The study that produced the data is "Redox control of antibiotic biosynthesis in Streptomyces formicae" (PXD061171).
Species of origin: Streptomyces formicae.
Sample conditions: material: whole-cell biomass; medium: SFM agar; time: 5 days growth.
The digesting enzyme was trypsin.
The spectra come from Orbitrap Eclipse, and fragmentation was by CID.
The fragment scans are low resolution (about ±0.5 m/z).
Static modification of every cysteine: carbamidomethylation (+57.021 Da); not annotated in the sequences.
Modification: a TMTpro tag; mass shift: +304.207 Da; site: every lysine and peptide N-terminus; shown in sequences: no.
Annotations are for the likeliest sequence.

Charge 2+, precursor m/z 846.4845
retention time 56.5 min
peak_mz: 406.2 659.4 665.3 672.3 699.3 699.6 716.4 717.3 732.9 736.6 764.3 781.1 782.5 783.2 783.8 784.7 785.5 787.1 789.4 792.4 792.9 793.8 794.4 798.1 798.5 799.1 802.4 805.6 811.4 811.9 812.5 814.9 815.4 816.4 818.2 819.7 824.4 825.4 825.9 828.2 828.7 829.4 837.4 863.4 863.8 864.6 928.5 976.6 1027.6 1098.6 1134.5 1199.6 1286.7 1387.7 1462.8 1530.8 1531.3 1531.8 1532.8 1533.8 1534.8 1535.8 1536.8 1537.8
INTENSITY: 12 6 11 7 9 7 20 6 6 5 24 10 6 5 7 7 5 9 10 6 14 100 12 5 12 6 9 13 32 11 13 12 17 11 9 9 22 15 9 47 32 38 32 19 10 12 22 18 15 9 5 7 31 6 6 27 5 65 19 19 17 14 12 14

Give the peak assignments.
406.2 → b1
659.4 → y7
665.3 → b4
716.4 → y8
717.3 → y8 iso1
764.3 → b5
829.4 → y9
837.4 → parent-H2O²⁺
863.4 → b6
928.5 → y10
976.6 → b7
1027.6 → y11
1098.6 → y12
1134.5 → b9
1199.6 → y13
1286.7 → y14

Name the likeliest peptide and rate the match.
{"TSTAVVIGTGPAGTR": "99%"}

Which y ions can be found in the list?
y7, y8, y9, y10, y11, y12, y13 and y14.